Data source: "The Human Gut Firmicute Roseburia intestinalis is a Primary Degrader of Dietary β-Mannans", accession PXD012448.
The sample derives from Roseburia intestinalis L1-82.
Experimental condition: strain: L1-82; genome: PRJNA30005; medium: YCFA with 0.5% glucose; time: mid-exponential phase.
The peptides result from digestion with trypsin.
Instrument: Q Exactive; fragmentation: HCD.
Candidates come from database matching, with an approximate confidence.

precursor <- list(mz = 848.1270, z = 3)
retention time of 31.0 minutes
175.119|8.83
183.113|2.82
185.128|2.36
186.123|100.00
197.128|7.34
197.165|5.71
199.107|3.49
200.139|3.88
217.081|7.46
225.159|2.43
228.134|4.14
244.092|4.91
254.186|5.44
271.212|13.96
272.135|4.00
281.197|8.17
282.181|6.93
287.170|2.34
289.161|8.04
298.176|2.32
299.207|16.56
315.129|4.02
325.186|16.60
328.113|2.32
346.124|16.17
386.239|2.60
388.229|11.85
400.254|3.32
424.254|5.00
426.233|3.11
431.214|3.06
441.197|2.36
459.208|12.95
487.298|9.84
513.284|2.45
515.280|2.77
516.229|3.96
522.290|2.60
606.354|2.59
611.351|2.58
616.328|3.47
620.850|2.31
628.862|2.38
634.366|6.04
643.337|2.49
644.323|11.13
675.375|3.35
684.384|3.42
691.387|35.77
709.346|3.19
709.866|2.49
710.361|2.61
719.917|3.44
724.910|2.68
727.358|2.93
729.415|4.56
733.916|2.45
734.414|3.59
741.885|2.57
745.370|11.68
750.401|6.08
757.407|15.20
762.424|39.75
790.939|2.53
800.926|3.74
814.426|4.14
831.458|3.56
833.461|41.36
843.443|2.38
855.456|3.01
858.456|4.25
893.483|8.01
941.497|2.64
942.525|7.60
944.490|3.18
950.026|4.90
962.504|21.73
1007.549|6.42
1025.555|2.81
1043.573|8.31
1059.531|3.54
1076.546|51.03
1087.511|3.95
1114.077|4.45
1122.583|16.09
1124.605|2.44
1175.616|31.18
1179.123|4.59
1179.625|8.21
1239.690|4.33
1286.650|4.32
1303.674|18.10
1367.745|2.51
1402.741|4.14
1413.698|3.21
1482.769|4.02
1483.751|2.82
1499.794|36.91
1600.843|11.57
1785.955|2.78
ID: K[+57.0215]ISEEIGKTPVQVNEAAGFVVNR
Estimated confidence: uncertain
Other candidates: [+57.0215]-KISEEIGKTPVQVNEAAGFVVNR [outside chance]
The peaks do not settle the modification site.
Measured neutral mass: 2541.359 Da
Fragment annotation for the leading candidate:
y1: 175.119
y2: 289.161
y3: 388.229
y4: 487.298
y5: 634.366
y6: 691.387
y7: 762.424
y8: 833.461
y9: 962.504
y10: 1076.546
y11: 1175.616
y12: 1303.674
y13: 1402.741
y14: 1499.794
y14²⁺: 750.401
y15: 1600.843
y15²⁺: 800.926
y17: 1785.955
y17²⁺: 893.483
y18²⁺: 950.026
y21²⁺: 1122.583
y22²⁺: 1179.123
b2: 299.207
b3: 386.239
b4: 515.280
b5: 644.323
b6: 757.407
b7: 814.426
b8: 942.525
b9: 1043.573
b9²⁺: 522.290
b11: 1239.690
b12: 1367.745
b12²⁺: 684.384
b13²⁺: 733.916
b14²⁺: 790.939
b15²⁺: 855.456
y2-NH3: 272.135
y9-H2O: 944.490
y12-NH3: 1286.650
y12-H2O²⁺: 643.337
y14-NH3: 1482.769
y14-NH3²⁺: 741.885
y21-NH3²⁺: 1114.077
b2-H2O: 281.197
b2-NH3: 282.181
b9-H2O: 1025.555
b9-H2O²⁺: 513.284
b12-H2O²⁺: 675.375
b13-H2O²⁺: 724.910
a2: 271.212
a5: 616.328
a6: 729.415
internal GK: 186.123
internal PV: 197.128
internal TP: 199.107
internal VQ-CO: 200.139
internal SE: 217.081
internal VQ: 228.134
internal NE: 244.092
internal GKT: 287.170
internal TPV: 298.176
internal NEA: 315.129
internal PVQ: 325.186
internal SEE-H2O: 328.113
internal SEE: 346.124
internal IGKT: 400.254
internal PVQV: 424.254
internal TPVQ: 426.233
internal ISEE: 459.208
b13²⁺ iso1: 734.414
y22²⁺ iso1: 1179.625